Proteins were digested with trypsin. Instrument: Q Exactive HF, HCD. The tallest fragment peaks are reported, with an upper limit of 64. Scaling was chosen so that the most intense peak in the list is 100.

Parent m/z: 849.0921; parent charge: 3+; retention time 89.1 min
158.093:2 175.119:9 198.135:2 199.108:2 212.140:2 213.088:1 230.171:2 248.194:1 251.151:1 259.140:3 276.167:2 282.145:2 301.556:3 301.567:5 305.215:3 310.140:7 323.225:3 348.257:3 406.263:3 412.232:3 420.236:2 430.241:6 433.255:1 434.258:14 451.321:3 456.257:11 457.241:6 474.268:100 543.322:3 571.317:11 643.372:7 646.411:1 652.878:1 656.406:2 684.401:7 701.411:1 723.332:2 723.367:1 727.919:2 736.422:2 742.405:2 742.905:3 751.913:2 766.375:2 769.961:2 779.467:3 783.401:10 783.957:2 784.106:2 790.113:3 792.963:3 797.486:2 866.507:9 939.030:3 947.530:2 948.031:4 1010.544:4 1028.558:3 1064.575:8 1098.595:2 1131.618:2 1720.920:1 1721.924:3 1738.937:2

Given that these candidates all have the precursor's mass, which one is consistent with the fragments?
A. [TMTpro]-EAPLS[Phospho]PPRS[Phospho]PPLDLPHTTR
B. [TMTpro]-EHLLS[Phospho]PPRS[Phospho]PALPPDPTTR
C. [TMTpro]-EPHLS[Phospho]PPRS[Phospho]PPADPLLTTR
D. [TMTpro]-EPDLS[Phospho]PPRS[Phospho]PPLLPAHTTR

B fits best. Matched fragment ions of the b and y series: 3 for A, 9 for B, 3 for C and 3 for D.

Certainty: 99%
Assigned peaks: 175.119 = y1, 276.167 = y2, 474.268 = y4, 783.401 = y7, 1064.575 = y10, 434.258 = b1, 571.317 = b2, 684.401 = b3, 797.486 = b4, 158.093 = y1-NH3, 259.140 = y2-NH3, 456.257 = y4-H2O, 457.241 = y4-NH3, 766.375 = y7-NH3, 742.405 = y14-H3PO4++, 779.467 = b4-H2O, 866.507 = b5-H3PO4, 406.263 = a1, 543.322 = a2, 656.406 = a3, 199.108 = internal-PT, 213.088 = internal-PD, 251.151 = internal-HL, 310.140 = internal-PPD, 305.215 = whole tag, 742.905 = y14-H3PO4++ isotope